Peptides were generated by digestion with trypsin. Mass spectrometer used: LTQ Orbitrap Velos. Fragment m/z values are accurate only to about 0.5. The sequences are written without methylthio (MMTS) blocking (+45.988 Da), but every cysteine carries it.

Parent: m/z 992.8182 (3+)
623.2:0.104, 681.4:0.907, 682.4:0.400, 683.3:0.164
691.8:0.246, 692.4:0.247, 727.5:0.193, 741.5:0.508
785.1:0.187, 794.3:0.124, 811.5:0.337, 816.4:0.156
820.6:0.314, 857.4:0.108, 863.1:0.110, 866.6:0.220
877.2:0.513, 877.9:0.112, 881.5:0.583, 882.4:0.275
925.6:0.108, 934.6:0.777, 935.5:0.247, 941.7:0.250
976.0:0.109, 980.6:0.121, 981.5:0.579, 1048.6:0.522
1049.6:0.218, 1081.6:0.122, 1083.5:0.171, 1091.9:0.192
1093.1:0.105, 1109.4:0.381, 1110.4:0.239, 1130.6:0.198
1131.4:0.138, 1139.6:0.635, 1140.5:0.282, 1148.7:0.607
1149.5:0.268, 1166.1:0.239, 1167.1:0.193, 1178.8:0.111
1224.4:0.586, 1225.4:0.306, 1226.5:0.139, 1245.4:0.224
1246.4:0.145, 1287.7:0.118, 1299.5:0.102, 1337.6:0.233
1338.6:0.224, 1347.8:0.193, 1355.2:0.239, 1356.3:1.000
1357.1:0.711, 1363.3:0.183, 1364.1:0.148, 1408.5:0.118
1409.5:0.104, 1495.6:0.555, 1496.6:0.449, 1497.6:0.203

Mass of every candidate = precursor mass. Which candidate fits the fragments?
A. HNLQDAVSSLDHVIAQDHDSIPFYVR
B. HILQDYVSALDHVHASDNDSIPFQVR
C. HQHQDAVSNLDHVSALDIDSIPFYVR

Option C, HQHQDAVSNLDHVSALDIDSIPFYVR. Counting the matched b and y ions gives 8 for A, 5 for B and 26 for C.

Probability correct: 0.90
Marked peaks:
- b11++ or b17+++, 623.2
- y5, 681.4
- y5 13C, 682.4
- b12++, 691.8
- b13++, 741.5
- b14++, 785.1
- y6, 794.3
- b7, 816.4
- b15++, 820.6
- y15++, 866.6
- b16++, 877.2
- y7, 881.5
- y7 13C, 882.4
- b17++, 934.6
- y17++, 980.6
- b19++, 1048.6
- b20++, 1091.9
- y9, 1109.4
- y9 13C, 1110.4
- y20++, 1130.6
- b21-H2O++, 1139.6
- b21++, 1148.7
- y21++, 1166.1
- y10, 1224.4
- y10 13C, 1225.4
- b11, 1245.4
- b11 13C, 1246.4
- y23++, 1287.7
- y11, 1337.6
- y11 13C, 1338.6
- y24++, 1356.3
- y12, 1408.5
- y12 13C, 1409.5
- y13, 1495.6
- y13 13C, 1496.6